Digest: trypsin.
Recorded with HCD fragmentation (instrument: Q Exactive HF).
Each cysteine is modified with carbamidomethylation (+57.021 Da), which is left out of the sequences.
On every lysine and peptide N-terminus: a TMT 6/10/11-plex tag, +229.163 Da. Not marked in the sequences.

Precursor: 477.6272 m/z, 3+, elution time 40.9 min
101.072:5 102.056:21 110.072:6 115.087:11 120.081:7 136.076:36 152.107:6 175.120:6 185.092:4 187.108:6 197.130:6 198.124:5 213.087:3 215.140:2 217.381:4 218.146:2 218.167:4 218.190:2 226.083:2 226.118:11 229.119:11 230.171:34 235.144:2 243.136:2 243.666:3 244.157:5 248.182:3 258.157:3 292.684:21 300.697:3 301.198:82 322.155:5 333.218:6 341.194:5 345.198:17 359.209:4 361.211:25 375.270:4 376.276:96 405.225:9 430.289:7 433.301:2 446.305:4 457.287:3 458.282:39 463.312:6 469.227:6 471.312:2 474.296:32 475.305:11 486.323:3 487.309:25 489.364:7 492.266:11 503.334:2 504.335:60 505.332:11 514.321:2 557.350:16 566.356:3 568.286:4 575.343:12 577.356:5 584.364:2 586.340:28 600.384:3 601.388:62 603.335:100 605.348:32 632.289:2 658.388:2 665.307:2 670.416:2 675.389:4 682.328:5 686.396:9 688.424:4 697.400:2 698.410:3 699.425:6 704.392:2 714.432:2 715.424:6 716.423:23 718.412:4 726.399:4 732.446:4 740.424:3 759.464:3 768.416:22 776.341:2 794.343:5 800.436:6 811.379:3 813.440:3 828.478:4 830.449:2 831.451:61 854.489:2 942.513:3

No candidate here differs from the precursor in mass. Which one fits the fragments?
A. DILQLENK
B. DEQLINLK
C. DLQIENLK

Which one? C, DLQIENLK.

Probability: 99%
Interpreted peaks:
Q immonium 101.072
E immonium 102.056
intact tag 230.171
b1 345.198
y1 376.276
a2 430.289
b2 458.282
y2 489.364
b3 586.340
b4 699.425
y4-H2O 714.432
y4-NH3 715.424
y4 732.446
b6 942.513
Likely interfering peptide: MLEIDPQK, charge 3, m/z 477.95; its peaks: b2 474.296, y2 504.335, y3 601.388, b3 603.335, b4 716.423, b5 831.451